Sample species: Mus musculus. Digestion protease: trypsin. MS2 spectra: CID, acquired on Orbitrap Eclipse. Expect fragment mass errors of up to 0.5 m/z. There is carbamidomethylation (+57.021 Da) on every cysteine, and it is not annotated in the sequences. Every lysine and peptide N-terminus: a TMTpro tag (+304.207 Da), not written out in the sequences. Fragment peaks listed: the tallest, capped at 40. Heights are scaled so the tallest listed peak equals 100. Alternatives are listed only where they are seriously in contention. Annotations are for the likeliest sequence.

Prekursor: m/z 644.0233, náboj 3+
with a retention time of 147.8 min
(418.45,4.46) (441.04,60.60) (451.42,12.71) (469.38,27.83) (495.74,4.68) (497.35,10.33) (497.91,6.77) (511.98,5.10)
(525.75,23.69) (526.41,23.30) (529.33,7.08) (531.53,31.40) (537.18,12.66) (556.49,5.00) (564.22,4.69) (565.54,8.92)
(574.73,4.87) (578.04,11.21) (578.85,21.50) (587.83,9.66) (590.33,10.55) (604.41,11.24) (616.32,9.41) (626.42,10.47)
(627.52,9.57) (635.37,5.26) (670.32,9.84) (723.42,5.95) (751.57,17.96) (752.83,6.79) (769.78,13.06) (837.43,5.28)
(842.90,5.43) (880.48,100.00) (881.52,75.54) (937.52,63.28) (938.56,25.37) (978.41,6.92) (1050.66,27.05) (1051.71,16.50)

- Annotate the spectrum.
  y7(2+) at 441.04; b5(2+) at 469.38; y8(2+) at 497.35; b6(2+) at 525.75; b7-H2O(2+) at 565.54; y10(2+) at 590.33; b2 at 604.41; y5 at 670.32; a3 at 723.42; b3 at 751.57; b10(2+) at 769.78; b11(2+) at 842.90; y7 at 880.48; b5 at 937.52; b5 M+1 at 938.56; b6 at 1050.66; b6 M+1 at 1051.71

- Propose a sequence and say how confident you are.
  WLFGELPLNYFAR
Posterior probability: 99%

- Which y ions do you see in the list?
  y5, y7, y8 and y10.